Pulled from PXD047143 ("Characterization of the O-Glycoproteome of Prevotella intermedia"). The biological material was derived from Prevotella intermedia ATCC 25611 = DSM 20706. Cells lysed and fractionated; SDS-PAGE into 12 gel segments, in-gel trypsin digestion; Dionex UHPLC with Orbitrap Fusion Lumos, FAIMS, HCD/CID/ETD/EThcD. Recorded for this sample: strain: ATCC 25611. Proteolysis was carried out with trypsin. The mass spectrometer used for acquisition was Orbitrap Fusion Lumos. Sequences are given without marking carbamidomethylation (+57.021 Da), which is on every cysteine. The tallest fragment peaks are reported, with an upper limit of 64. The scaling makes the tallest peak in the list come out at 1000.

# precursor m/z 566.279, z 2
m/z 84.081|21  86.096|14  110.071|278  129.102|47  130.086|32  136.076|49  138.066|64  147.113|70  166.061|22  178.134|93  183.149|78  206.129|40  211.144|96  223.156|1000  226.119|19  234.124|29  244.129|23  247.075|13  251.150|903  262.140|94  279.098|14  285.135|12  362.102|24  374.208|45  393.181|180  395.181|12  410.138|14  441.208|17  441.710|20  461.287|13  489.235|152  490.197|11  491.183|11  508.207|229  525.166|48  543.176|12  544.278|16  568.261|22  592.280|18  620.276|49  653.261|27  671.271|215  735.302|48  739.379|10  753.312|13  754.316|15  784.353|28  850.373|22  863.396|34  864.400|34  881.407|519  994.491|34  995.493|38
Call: HLPIYN(deam)MDK (prob. 99%)
Modified residues: deamidation on N6
Calculated mass: 1130.5430 Da
Share of listed intensity explained: 91%
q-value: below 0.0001
Neutral mass: 1130.543 Da
Fragment assignments: K-NH3 immonium (84.081), L/I immonium (86.096), H immonium (110.071), y1-H2O (129.102), y1-NH3 (130.086), Y immonium (136.076), y1 (147.113), internal LP-CO (183.149), internal LP (211.144), a2 (223.156), y2-H2O (244.129), internal N(deam)M (247.075), b2 (251.150), y2 (262.140), internal YN(deam) (279.098), internal N(deam)MD (362.102), internal PIY (374.208), y3 (393.181), internal YN(deam)M (410.138), y7++ (441.208), b4 (461.287), y8-NH3++ (489.235), y4-H2O (490.197), y4-NH3 (491.183), y4 (508.207), internal YN(deam)MD (525.166), internal PIYN(deam)M (620.276), y5-H2O (653.261), y5 (671.271), internal PIYN(deam)MD (735.302), b6 (739.379), y6 (784.353), y7-H2O (863.396), y7-H2O 13C (864.400), y7 (881.407), y8 (994.491), y8 13C (995.493)